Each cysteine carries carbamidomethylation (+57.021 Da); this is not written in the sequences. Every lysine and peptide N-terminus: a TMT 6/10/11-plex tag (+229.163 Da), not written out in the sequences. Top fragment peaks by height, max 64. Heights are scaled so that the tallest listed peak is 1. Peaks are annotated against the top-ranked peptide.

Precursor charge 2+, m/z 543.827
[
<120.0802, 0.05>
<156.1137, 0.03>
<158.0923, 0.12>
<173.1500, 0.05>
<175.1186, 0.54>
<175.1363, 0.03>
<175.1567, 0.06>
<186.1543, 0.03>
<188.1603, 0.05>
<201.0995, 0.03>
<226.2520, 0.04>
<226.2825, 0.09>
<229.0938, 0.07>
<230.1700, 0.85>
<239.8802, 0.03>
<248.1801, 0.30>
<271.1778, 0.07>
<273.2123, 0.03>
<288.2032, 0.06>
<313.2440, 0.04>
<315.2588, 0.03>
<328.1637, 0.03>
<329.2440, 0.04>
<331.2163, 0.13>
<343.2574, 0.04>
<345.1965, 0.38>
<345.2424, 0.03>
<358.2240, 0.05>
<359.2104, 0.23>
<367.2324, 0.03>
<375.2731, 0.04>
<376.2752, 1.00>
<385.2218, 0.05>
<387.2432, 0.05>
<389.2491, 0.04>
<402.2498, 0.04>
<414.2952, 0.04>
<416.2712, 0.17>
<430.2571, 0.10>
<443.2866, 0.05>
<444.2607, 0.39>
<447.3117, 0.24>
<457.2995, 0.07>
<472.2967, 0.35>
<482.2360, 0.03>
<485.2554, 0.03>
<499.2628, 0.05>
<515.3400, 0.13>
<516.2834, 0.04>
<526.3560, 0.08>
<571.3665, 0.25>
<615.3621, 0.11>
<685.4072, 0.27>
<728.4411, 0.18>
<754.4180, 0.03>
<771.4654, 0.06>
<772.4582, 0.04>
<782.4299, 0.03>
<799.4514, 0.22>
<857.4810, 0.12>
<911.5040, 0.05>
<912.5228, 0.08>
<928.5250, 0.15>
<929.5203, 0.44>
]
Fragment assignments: 230.17 is intact tag, 175.12 is y1, 472.30 is b2, 685.41 is b4, 571.37 is b3, 359.21 is b1, 799.45 is b5, 728.44 is y6, 331.22 is a1, 158.09 is y1-NH3, 615.36 is y5, 912.52 is b6, 271.18 is y2-NH3, 288.20 is y2, 385.22 is y3-NH3, 499.26 is y4-NH3, 402.25 is y3, 516.28 is y4, 782.43 is b5-NH3, 328.16 is internal VNN
Candidate sequences:
- EIVNNIR	near certain, 98%
Modifications: only the fixed ones
Theoretical neutral mass: 1085.6396 Da
Share of listed intensity explained: 43%
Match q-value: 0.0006
Stretches of unproven order: none

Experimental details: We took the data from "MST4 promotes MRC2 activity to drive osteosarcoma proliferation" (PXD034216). The sample was sourced from Homo sapiens. The digestion used trypsin. Instrument: Orbitrap Fusion; fragmentation: HCD.